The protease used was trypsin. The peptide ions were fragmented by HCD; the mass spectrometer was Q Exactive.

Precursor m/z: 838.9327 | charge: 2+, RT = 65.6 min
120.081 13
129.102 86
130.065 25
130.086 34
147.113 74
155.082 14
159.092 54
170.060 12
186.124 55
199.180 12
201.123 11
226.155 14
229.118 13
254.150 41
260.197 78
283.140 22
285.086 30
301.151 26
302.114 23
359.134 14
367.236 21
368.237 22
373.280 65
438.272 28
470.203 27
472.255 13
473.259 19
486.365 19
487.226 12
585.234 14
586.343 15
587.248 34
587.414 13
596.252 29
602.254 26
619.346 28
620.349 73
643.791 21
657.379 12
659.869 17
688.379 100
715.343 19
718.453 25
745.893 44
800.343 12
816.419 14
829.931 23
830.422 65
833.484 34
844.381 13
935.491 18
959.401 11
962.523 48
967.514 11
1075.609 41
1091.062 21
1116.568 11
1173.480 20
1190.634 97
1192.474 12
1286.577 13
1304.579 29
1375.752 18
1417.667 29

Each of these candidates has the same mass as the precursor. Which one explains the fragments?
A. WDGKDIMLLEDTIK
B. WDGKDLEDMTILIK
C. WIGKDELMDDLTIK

B

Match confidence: confident
Peak assignments: 688.379: y12^2+, 1190.634: y10, 129.102: y1-H2O, 260.197: y2, 147.113: y1, 830.422: precursor-NH3^2+, 373.280: y3, 186.124: GK internal, 159.092: imm. W, 962.523: y8, 745.893: y13^2+, 1075.609: y9, 587.248: b10-H2O^2+, 130.086: y1-NH3, 833.484: y7, 1417.667: b12, 596.252: b10^2+, 1304.579: b11, 470.203: b4-NH3, 301.151: DGK internal, 602.254: b5, 718.453: y6, 302.114: b2, 829.931: precursor-H2O^2+, 643.791: b11-H2O^2+, 1173.480: b10-H2O, 486.365: y4, 715.343: b6, 1375.752: y12, 659.869: y11^2+, 359.134: b3, 585.234: b5-NH3, 844.381: b7, 1286.577: b11-H2O, 587.414: y5, 229.118: DL internal, 487.226: b4, 959.401: b8, 201.123: DL-CO internal